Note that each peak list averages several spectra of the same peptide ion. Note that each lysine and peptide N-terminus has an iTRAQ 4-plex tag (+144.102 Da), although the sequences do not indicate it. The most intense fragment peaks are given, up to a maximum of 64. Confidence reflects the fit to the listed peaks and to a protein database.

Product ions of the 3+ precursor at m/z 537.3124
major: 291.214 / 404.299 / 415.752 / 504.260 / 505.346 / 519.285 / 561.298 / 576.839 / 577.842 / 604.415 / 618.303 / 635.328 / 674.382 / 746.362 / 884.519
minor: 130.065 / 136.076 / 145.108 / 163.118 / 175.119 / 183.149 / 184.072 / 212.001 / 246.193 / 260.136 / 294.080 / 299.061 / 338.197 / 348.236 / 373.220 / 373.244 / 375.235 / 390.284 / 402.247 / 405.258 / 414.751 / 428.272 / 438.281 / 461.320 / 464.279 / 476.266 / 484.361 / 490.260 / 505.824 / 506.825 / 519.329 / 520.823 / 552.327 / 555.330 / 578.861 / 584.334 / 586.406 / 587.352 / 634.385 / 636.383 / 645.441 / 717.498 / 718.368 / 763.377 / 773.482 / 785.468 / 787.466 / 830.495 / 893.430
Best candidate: DLMNQFLVTIK
Estimated confidence: confident
Chemical formula: C68[13C]6H124N16[15N]2O19S
Matched intensity: 45%
Annotation:
ion	m/z
y(1)	291.214
y(2)	404.299
y(3)	505.346
y(4)	604.415
y(5)	717.498
b(1)	260.136
b(2)	373.220
b(3)	504.260
b(4)	618.303
b(5)	746.362
b(6)	893.430
y(4)-H2O	586.406
a(3)	476.266
a(5)	718.368
cleaved tag	145.108

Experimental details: Source species: Plasmodium falciparum. Fragmentation mode: HCD.